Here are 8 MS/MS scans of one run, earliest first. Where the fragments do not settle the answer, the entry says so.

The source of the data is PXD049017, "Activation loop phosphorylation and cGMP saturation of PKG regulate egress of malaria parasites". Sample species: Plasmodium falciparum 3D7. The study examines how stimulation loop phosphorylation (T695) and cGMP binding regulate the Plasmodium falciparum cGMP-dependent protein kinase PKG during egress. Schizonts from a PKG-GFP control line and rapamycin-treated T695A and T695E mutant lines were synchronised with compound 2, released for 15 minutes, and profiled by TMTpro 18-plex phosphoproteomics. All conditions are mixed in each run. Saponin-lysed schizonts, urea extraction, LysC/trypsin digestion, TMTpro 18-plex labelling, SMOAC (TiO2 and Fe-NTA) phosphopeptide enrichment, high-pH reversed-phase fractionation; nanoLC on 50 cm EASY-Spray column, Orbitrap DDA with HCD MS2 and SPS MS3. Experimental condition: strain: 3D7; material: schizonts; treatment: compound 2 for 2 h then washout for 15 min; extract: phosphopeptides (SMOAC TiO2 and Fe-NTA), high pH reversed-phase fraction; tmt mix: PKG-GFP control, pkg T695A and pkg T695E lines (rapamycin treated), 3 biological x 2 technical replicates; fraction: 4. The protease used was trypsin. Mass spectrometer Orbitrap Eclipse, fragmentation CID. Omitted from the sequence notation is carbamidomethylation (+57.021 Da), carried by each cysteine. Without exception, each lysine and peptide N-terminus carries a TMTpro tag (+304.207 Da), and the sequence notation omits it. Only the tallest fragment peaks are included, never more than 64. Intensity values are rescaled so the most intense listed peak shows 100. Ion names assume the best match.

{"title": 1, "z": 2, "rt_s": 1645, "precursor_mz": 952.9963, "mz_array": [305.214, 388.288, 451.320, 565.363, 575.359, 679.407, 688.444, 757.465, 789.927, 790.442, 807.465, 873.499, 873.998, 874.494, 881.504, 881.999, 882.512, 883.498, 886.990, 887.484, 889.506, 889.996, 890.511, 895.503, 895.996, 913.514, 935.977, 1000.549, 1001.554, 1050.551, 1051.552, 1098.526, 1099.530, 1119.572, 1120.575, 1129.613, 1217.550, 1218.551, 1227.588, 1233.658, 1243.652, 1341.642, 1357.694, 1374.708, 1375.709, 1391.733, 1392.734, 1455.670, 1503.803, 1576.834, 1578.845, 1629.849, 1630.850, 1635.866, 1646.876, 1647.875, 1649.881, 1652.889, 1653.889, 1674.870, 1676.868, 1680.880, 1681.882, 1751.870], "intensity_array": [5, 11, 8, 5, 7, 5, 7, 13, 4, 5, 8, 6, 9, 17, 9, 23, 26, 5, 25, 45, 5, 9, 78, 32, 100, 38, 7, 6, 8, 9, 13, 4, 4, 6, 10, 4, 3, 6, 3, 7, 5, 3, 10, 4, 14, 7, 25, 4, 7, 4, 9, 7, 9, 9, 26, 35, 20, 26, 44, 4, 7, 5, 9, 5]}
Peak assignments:
* 451.32 = y1
* 565.36 = y2
* 679.41 = y3
* 807.47 = y4
* 1050.55 = y6
* 1217.55 = y7
* 575.36 = b2
* 688.44 = b3
* 1098.53 = b6
* 790.44 = y4-17
* 1119.57 = y7-98
* 757.47 = b4-98
* 1000.55 = b6-98
* 305.21 = cleaved tag
* 1099.53 = b6 13C
Candidate: NRIS(ph)NEQNNK
Probability correct: 0.90

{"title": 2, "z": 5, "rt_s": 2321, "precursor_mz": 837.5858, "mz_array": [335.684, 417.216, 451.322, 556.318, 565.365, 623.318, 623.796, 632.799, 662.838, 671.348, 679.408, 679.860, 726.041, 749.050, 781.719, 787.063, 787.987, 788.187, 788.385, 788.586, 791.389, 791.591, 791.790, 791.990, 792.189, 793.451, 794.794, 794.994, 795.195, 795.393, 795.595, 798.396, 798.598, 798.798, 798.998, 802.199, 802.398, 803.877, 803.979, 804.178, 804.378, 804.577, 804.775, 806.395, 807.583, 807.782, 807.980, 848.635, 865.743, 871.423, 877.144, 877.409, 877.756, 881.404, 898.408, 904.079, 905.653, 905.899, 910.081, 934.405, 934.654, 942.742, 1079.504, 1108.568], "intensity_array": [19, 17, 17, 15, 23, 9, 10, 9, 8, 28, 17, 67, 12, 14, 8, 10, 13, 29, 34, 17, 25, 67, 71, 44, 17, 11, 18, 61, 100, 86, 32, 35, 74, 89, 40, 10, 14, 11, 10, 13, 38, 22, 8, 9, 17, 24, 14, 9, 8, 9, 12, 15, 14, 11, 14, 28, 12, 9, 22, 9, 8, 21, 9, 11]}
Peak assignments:
* 451.32 = y1
* 565.37 = y2
* 679.41 = y3
* 793.45 = y4
* 1108.57 = y7
* 623.32 = y8(2+)
* 679.86 = y9(2+)
* 898.41 = y17(3+)
* 556.32 = b2
* 335.68 = b3(2+)
* 417.22 = b4(2+)
* 632.80 = b8(2+)
* 803.88 = b11(2+)
* 726.04 = b13(3+)
* 942.74 = b18(3+)
* 671.35 = y9-17(2+)
* 623.80 = b8-18(2+)
Candidate: NHNYSENTLNDHKS(ph)NS(ph)SDIHSNNNNNK
Probability correct: 0.30
Could also be: NHNYSENTLNDHKS(ph)NSS(ph)DIHSNNNNNK, probability 0.20; NHNYSENTLNDHKSNS(ph)S(ph)DIHSNNNNNK, probability 0.20; NHNYS(ph)ENTLNDHKS(ph)NSSDIHSNNNNNK, probability 0.05; something unlisted, probability 0.25

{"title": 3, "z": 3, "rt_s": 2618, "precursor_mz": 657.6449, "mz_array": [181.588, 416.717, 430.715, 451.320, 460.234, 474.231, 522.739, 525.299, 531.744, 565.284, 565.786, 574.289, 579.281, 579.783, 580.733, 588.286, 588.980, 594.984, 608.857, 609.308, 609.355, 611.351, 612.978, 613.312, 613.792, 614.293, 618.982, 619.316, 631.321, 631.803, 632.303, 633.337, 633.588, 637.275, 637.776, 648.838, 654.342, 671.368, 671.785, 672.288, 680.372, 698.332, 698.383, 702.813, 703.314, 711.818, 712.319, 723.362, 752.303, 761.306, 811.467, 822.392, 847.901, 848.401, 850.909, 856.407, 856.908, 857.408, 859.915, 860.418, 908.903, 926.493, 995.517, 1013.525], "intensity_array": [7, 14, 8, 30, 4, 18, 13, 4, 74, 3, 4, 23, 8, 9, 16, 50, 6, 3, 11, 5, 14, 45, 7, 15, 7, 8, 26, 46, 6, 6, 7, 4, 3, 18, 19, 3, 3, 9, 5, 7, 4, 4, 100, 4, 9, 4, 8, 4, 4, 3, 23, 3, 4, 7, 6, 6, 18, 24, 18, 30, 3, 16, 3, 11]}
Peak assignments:
* 451.32 = y1
* 611.35 = y2
* 698.38 = y3
* 811.47 = y4
* 926.49 = y5
* 1013.53 = y6
* 525.30 = b2
* 654.34 = b3
* 580.73 = b7(2+)
* 637.28 = b8(2+)
* 680.37 = y3-18
* 995.52 = y6-18
* 723.36 = b4-98
* 860.42 = b5-98
* 430.72 = b5-98(2+)
* 474.23 = b6-98(2+)
* 531.74 = b7-98(2+)
* 588.29 = b8-98(2+)
* 631.80 = b9-98(2+)
* 671.79 = b9-18(2+)
* 711.82 = b10-98(2+)
* 632.30 = b9-98(2+) 13C
* 637.78 = b8(2+) 13C
* 672.29 = b9-18(2+) 13C
Candidate: GYES(ph)HSDISCK
Probability correct: 0.99

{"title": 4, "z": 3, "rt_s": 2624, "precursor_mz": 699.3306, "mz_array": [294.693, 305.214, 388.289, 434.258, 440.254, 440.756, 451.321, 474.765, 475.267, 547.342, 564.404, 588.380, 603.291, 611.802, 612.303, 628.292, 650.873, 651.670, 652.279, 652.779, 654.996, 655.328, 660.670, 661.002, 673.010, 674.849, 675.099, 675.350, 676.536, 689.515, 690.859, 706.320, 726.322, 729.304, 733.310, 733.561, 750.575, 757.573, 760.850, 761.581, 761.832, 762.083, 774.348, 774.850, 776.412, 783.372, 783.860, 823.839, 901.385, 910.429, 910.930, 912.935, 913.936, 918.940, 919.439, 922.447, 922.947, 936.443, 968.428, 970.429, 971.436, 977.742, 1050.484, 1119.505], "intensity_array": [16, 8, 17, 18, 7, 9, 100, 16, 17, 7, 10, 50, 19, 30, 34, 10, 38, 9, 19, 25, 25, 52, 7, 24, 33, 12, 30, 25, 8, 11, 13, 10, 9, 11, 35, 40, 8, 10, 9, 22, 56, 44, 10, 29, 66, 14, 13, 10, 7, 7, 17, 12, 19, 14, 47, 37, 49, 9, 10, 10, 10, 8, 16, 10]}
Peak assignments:
* 451.32 = y1
* 588.38 = y2
* 294.69 = y2(2+)
* 440.25 = y4(2+)
* 434.26 = b1
* 547.34 = b2
* 776.41 = b4
* 936.44 = b5
* 1050.48 = b6
* 474.77 = y5-98(2+)
* 611.80 = y7-98(2+)
* 652.28 = y7-17(2+)
* 1119.51 = b7-98
* 774.35 = b10-98(2+)
* 305.21 = cleaved tag
* 475.27 = y5-98(2+) 13C
* 612.30 = y7-98(2+) 13C
* 652.78 = y7-17(2+) 13C
Candidate: ELNDCNS(ph)YQHK
Probability correct: 0.99

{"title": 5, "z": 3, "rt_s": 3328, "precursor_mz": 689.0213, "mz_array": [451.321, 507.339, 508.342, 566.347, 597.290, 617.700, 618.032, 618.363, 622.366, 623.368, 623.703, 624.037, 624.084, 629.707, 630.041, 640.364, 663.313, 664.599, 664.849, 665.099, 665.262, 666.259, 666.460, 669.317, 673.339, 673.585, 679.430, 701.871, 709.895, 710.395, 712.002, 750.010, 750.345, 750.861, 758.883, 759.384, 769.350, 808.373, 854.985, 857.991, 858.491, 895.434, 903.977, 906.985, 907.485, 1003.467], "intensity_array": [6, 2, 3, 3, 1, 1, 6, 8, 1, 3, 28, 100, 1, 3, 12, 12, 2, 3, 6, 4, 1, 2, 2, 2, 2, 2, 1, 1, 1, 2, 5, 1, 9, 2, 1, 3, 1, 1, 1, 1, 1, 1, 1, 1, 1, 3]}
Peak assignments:
* 451.32 = y1
* 566.35 = y2
* 679.43 = y3
* 750.35 = b9(2+)
* 623.37 = y8-98(2+)
* 758.88 = b10-98(2+)
Candidate: HIS(ph)NNS(ph)RLIDK
Probability correct: 0.90

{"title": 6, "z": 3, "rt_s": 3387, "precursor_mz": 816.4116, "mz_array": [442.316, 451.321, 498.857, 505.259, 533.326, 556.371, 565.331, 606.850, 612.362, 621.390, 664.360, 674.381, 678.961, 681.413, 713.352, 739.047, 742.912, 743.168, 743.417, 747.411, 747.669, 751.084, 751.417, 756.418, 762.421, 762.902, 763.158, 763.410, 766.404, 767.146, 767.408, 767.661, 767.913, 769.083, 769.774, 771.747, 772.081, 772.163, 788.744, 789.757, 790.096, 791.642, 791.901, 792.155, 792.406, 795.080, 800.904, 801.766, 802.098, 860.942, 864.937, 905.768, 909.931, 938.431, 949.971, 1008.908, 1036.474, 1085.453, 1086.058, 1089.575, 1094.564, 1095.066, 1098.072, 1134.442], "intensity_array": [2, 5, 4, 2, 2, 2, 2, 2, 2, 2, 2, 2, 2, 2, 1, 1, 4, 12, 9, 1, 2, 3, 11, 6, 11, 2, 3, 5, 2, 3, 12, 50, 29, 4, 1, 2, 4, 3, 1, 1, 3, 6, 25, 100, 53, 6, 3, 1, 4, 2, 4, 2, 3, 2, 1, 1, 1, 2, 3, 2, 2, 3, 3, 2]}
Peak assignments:
* 451.32 = y1
* 533.33 = b2
* 612.36 = b5(2+)
* 864.94 = b9(2+)
* 621.39 = y3-98
* 949.97 = b11-98(2+)
* 795.08 = precursor-64(3+)
Candidate: IDKEENM(ox)EDTS(ph)K
Probability correct: 0.65
Could also be: IDKEENM(ox)EDT(ph)SK, probability 0.25

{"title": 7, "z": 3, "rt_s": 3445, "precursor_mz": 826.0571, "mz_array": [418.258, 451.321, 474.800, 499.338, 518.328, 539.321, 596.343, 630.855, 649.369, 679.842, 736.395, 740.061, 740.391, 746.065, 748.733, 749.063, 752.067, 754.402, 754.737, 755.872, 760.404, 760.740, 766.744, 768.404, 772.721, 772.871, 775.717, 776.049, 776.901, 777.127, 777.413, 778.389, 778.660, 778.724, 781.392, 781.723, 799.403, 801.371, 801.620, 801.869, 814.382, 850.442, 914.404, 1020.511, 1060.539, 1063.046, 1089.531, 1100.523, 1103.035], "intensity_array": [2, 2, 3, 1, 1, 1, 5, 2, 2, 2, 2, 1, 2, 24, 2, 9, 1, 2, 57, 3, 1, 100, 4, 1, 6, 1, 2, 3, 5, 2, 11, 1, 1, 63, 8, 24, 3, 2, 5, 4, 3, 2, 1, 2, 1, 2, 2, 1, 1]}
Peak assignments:
* 451.32 = y1
* 418.26 = y4(2+)
* 474.80 = y5(2+)
* 539.32 = y6(2+)
* 596.34 = y7(2+)
* 679.84 = y8(2+)
* 914.40 = y12(2+)
* 518.33 = b2
* 649.37 = b3
* 736.40 = b4
* 850.44 = b5
* 630.86 = y8-98(2+)
* 1020.51 = b7-98
Candidate: NVMSNTS(ph)S(ph)NEINNRK
Probability correct: 0.65
Could also be: NVMSNT(ph)SS(ph)NEINNRK, probability 0.25

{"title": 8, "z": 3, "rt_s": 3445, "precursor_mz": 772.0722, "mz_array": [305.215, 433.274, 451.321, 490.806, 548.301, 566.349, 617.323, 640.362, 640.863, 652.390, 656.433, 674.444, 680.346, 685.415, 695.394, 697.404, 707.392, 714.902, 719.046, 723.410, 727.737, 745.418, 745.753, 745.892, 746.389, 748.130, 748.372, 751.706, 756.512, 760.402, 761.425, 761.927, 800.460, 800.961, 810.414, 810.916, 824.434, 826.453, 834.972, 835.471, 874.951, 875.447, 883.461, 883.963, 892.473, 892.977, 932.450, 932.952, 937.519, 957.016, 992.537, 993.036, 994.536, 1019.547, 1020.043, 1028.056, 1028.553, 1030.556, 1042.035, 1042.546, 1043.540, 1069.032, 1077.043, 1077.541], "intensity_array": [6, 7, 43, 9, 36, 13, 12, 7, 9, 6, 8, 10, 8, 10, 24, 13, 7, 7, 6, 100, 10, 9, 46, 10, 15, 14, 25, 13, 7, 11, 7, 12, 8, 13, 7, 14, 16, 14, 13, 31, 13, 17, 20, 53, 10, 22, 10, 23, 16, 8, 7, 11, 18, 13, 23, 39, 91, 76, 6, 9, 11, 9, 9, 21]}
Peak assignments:
* 451.32 = y1
* 566.35 = y2
* 695.39 = y3
* 824.43 = y4
* 937.52 = y5
* 685.42 = y6(2+)
* 800.46 = y8(2+)
* 883.96 = y9(2+)
* 433.27 = b1
* 548.30 = b2
* 745.89 = b7(2+)
* 810.41 = b8(2+)
* 932.45 = b10(2+)
* 834.97 = y9-98(2+)
* 874.95 = y9-18(2+)
* 875.45 = y9-17(2+)
* 932.95 = y10-17(2+)
* 617.32 = b3-98
* 640.36 = b6-98(2+)
* 680.35 = b6-18(2+)
* 761.43 = b8-98(2+)
* 883.46 = b10-98(2+)
* 305.22 = cleaved tag
* 640.86 = b6-98(2+) 13C
* 746.39 = b7(2+) 13C
* 761.93 = b8-98(2+) 13C
* 800.96 = y8(2+) 13C
Candidate: QDS(ph)ETKLEEDK
Probability correct: 0.90
Could also be: QDSET(ph)KLEEDK, probability 0.05